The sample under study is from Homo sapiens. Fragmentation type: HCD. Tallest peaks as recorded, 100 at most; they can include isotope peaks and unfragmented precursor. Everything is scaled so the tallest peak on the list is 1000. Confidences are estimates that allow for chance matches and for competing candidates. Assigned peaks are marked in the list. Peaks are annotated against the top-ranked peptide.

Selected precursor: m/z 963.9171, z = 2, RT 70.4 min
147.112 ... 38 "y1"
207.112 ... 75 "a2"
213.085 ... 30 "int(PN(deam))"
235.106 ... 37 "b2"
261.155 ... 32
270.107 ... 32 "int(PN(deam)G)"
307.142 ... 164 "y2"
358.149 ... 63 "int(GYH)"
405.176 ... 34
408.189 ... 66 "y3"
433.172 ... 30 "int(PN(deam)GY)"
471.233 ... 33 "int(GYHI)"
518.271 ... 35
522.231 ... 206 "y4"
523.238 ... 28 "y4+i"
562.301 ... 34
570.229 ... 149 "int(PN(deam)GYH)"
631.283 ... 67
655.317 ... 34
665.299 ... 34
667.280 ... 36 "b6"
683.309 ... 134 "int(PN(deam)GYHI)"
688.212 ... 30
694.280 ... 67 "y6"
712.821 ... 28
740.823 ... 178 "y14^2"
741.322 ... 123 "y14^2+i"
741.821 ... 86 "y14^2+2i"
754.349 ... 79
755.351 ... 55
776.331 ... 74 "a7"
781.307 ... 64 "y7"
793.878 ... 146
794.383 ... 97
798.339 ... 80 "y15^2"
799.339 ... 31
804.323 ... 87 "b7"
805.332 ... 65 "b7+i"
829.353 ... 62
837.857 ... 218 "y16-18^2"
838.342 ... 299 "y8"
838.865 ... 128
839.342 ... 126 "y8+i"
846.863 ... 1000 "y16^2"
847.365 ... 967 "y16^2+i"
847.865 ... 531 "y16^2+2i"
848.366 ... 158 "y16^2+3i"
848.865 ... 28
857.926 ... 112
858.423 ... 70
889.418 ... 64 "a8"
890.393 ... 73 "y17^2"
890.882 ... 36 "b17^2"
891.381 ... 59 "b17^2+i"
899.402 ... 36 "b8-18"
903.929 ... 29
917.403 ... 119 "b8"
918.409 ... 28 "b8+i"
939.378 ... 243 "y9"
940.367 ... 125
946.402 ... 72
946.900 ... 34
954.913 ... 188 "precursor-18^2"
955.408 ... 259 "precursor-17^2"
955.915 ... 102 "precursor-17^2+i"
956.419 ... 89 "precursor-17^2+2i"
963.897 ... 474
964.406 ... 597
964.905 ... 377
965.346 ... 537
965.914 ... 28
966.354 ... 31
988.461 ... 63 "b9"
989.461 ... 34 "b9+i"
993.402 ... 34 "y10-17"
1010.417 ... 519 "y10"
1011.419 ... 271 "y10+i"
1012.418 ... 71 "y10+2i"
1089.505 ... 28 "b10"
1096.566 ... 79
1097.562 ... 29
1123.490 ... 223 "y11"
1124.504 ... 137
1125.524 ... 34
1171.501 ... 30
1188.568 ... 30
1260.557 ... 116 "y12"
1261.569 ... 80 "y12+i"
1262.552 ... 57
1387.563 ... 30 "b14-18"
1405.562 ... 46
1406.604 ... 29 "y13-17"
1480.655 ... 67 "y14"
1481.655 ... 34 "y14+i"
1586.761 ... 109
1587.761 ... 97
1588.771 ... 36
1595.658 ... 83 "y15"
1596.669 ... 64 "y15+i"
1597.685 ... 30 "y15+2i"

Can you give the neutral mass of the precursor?
1925.820 Da. Working: subtract the proton mass 1.00728 from the m/z, then multiply by 2.

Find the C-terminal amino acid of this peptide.
Lysine, i.e. K.

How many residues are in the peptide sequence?
18 residues.

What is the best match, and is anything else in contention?
FSPN(deam)GYHIATGSGDNTC(cam)K
P(correct): 99%
Other candidates: none in contention

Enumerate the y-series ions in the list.
y1, y2, y3, y4, y6, y7, y8, y9, y10, y11, y12, y14, y15, y16 and y17.

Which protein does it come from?
U4/U6 small nuclear ribonucleoprotein Prp4 (PRPF4, O43172), residues 415 to 432.